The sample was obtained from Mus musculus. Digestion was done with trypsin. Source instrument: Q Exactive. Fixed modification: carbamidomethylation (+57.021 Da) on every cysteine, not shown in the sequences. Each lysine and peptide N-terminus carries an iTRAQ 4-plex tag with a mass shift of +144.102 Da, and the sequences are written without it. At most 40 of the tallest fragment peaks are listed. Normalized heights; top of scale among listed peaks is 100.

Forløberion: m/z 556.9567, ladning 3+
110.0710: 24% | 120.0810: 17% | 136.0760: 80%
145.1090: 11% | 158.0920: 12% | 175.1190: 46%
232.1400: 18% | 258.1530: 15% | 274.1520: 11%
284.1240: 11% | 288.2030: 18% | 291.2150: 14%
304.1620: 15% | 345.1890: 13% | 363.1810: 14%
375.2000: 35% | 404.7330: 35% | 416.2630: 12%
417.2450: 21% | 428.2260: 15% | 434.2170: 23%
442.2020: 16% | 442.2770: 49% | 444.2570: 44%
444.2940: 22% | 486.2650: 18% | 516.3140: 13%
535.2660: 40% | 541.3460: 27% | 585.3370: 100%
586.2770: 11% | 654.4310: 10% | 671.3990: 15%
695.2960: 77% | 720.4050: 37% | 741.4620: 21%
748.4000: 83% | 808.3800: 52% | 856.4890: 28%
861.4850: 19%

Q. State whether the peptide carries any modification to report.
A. No, none.

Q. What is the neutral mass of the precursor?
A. Multiplying (m/z − 1.00728) by 3 gives a neutral mass of 1667.848 Da.

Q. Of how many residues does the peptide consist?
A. 13 residues in total.

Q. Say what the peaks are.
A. 136.0760 imm Y; 145.1090 cleaved tag; 158.0920 y1-NH3; 175.1190 y1; 274.1520 b1; 363.1810 y3; 375.2000 b2; 434.2170 y4; 444.2570 a3; 535.2660 y5; 585.3370 b4; 695.2960 y6; 720.4050 a5; 748.4000 b5; 808.3800 y7; 861.4850 b6

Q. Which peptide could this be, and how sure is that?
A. ETPLYILCTAGMR
Match confidence: 0.99
Could also be: none close

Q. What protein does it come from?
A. Ectonucleoside triphosphate diphosphohydrolase 4 (Entpd4, Q9DBT4), residues 171 to 183 (shared; other genes: 3).

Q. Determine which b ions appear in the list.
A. b1, b2, b4, b5 and b6.